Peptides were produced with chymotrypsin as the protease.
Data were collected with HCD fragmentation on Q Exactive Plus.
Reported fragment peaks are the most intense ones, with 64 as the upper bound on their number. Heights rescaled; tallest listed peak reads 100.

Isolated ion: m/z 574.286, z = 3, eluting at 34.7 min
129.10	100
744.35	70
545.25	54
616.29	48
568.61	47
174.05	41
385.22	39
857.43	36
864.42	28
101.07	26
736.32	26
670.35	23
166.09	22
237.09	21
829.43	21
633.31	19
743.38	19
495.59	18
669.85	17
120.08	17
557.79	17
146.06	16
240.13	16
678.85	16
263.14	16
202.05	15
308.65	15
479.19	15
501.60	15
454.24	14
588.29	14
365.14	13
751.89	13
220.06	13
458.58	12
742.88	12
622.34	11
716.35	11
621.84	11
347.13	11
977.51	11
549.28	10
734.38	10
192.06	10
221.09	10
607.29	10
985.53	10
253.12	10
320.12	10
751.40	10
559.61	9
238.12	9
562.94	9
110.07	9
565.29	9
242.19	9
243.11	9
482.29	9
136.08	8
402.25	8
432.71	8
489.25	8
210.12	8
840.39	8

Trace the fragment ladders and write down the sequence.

From precursor m/z 574.286 and charge 3+, the neutral mass comes to 1719.836 Da.

The y-ion series, read from the C-terminus, with a start of 19.018 (water plus a proton):
y 237.09: +218.07 = a gap that fits A + M(+15.99), or M + S (order open)
y 365.14: +128.05 = Q
y 479.19: +114.05 = N
y 607.29: +128.10 = K
y 736.32: +129.03 = E
y 864.42: +128.10 = K
y 977.51: +113.09 = L/I
Step from the final y ion to the whole peptide (MH+): 743.33 = residues left unassigned

Reading the b ions from the N-terminus, with a proton (1.007) as the start:
b 385.22: +384.21 = residues left unassigned
b 545.25: +160.03 = C(+57.02)
b 616.29: +71.04 = A
b 744.35: +128.06 = Q
b 857.43: +113.08 = L/I
b 985.53: +128.10 = K

Partial sequence: {384.21}C[Carbamidomethyl]AQLKEKNQ{218.07}. Each L may be isoleucine.

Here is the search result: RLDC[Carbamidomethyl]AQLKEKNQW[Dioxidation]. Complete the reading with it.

384.21 = RLD (calculated 384.212)
218.07 = W[Dioxidation] (calculated 218.069)
The whole peptide comes to 1719.836 Da, against 1719.836 measured.

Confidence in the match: 90%
Explained peaks: 744.35 = b6, 545.25 = b4, 616.29 = b5, 568.61 = precursor-NH3³⁺, 385.22 = b3, 857.43 = b7, 864.42 = y6, 101.07 = imm(Q), 736.32 = y5, 670.35 = b11-NH3²⁺, 237.09 = y1, 829.43 = a7, 743.38 = b12²⁺ iso1, 669.85 = b11-H2O²⁺, 557.79 = b9²⁺, 678.85 = b11²⁺, 308.65 = b5²⁺, 479.19 = y3, 588.29 = a5, 365.14 = y2, 742.88 = b12²⁺, 622.34 = b10²⁺ iso1, 716.35 = a6, 621.84 = b10²⁺, 347.13 = y2-H2O, 977.51 = y7, 549.28 = b9-NH3²⁺, 734.38 = b12-NH3²⁺, 607.29 = y4, 985.53 = b8, 242.19 = internal-LK, 243.11 = internal-NQ, 432.71 = y6²⁺, 489.25 = y7²⁺